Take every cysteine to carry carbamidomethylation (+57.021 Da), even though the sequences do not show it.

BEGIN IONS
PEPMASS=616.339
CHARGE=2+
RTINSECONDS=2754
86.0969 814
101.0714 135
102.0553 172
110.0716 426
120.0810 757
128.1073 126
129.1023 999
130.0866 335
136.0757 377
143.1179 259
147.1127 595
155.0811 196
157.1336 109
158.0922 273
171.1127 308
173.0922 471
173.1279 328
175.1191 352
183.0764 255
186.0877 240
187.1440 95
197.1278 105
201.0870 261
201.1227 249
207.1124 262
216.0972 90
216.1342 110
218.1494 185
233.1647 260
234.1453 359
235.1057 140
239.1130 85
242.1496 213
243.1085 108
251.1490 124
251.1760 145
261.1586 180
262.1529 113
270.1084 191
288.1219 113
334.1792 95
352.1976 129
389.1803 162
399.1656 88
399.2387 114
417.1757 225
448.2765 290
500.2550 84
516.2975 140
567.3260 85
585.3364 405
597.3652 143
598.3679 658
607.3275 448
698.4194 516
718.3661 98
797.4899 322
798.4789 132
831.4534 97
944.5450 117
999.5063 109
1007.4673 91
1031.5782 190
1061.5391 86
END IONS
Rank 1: EASFVLHTISK (confident, 99%)
Mods: none
Calculated monoisotopic mass: 1230.6608 Da
Matched intensity: 63%
Bonds covered: 8 of 10
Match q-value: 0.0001
Organism: Mus musculus
Residues the ladder does not order: E1-A2, T8-I9
Peaks accounted for: immonium L/I 86.0969; a1 102.0553; immonium H 110.0716; immonium F 120.0810; y1-H2O 129.1023; y1-NH3 130.0866; y1 147.1127; a2 173.0922; internal-IS-CO 173.1279; b2-H2O 183.0764; b2 201.0870; internal-IS 201.1227; internal-SF-CO 207.1124; y2-H2O 216.1342; y2 234.1453; internal-SF 235.1057; internal-HT 239.1130; internal-LH 251.1490; b3-H2O 270.1084; b3 288.1219; internal-LHT 352.1976; b4-H2O 417.1757; y4 448.2765; y9++ 516.2975; y5-H2O 567.3260; y5 585.3364; precursor-H2O++ 607.3275; y6 698.4194; y7 797.4899; y8 944.5450; y9 1031.5782

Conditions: Organism: Mus musculus. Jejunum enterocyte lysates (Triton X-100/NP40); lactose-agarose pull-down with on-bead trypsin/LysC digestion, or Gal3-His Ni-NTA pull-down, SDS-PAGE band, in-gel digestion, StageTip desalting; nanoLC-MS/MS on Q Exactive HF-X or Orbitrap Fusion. Recorded for this sample: strain: C57BL/6; material: jejunum enterocytes. The proteins were cleaved with trypsin. Spectra were acquired by HCD fragmentation.